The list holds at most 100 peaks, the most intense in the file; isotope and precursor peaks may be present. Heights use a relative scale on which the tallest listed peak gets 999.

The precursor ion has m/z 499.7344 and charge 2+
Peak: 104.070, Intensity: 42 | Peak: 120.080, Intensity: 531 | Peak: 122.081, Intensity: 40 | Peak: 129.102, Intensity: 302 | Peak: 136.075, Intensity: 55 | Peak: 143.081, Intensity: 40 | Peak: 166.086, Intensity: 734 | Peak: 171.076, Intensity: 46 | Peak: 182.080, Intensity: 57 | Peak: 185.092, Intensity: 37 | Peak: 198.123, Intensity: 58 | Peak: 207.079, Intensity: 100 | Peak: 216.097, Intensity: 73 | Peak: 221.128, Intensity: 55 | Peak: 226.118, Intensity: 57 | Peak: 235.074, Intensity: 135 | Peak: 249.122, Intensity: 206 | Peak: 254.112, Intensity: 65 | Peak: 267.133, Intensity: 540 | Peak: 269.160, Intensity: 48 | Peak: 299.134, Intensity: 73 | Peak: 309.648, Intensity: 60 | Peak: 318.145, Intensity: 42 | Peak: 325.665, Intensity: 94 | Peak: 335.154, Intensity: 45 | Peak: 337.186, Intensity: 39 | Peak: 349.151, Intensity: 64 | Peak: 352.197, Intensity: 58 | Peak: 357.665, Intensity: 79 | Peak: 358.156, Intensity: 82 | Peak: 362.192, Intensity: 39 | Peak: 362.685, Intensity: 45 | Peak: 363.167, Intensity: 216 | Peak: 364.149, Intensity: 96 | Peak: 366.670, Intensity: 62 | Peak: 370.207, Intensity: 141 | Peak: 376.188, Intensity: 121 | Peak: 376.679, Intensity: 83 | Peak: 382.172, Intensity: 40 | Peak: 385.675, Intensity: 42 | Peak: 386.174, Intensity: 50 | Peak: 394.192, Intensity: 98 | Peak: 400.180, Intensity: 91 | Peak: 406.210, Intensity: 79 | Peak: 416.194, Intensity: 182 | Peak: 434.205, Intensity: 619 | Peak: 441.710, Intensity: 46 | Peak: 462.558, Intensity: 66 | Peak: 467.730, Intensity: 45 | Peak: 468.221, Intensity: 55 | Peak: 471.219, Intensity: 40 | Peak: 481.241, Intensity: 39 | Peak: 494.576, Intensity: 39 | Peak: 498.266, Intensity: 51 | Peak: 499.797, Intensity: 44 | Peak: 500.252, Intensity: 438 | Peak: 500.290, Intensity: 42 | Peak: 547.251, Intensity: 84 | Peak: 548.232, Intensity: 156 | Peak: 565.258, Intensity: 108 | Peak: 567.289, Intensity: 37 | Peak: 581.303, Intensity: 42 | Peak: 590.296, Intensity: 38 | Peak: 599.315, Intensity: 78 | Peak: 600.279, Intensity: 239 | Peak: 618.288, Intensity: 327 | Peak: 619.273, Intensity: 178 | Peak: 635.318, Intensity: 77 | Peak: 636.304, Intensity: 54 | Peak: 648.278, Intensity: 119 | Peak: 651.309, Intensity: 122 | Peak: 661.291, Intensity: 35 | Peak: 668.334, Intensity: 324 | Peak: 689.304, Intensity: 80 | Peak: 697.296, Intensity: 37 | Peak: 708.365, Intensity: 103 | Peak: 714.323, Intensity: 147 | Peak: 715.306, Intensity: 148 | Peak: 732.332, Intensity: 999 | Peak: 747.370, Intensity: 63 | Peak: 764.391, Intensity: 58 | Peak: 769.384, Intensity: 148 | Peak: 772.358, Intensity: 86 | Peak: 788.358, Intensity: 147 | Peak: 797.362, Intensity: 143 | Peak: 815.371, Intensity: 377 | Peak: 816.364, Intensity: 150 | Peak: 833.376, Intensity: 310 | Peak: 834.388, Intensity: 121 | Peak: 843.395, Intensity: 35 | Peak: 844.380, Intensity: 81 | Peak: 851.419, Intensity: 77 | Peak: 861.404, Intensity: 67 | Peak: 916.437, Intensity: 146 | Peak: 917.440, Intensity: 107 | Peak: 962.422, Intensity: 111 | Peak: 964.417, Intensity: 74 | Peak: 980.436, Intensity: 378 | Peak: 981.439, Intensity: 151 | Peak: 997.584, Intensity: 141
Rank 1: M[Oxidation]SKAPSNTF
Chance of being right: 0.99
Molecular formula: C42H67N11O15S
Measured neutral mass: 997.454 Da
Stretches of unproven order: P5-S6
Marked peaks:
120.080	Imm-F
166.086	y(1)
171.076	b(2)-CH4SO
185.092	internal PS
207.079	a(2)
216.097	internal NT
235.074	b(2)
249.122	y(2)-H2O
267.133	y(2)
299.134	internal PSN
309.648	b(6)(2+)
357.665	b(7)-H2O(2+)
358.156	b(7)-NH3(2+)
363.167	b(3)
364.149	y(3)-NH3
366.670	b(7)(2+)
370.207	b(4)-CH4SO
400.180	internal PSNT
406.210	a(4)
416.194	b(4)-H2O
434.205	b(4)
467.730	p-CH4SO(2+)
547.251	y(5)-H2O
548.232	y(5)-NH3
565.258	y(5)
590.296	a(6)
600.279	b(6)-H2O
618.288	b(6)
619.273	y(6)-NH3
636.304	y(6)
668.334	b(7)-CH4SO
714.323	b(7)-H2O
715.306	b(7)-NH3
732.332	b(7)
747.370	y(7)-NH3
764.391	y(7)
769.384	b(8)-CH4SO
815.371	b(8)-H2O
816.364	b(8)-NH3
833.376	b(8)
851.419	y(8)

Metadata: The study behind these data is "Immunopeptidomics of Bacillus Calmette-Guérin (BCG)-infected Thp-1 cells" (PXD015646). No digest: the peptides were measured without adding a protease. Acquired on Orbitrap Fusion Lumos.